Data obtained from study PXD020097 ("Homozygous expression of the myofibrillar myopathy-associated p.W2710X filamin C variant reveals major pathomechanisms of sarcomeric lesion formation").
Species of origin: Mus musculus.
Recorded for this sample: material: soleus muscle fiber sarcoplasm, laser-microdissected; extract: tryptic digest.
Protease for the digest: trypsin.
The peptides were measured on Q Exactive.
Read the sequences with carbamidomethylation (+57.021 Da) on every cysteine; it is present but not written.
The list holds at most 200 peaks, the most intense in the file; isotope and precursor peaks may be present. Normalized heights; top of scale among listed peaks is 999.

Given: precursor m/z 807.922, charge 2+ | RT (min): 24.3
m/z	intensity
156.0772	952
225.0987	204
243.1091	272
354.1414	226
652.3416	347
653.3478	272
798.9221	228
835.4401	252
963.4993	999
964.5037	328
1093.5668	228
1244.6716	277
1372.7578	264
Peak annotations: 156.08 y1, 243.11 y2, 652.34 y6, 1093.57 y10, 835.44 b8, 963.50 b9, 1244.67 b12, 225.10 y2-H2O, 354.14 y3-NH3, 798.92 p-H2O^2, 653.35 y6 13C, 964.50 b9 13C
Assignment: KGQHAAEIQPLAQSH 90%
Chemical formula: C69H111N23O22
Bond coverage: 6 of 14
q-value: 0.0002
Protein match: Myoglobin (Mb, P04247)
Measured neutral mass: 1613.829 Da
Residues whose order the peaks leave open: K1-A5, A6-I8, P10-A12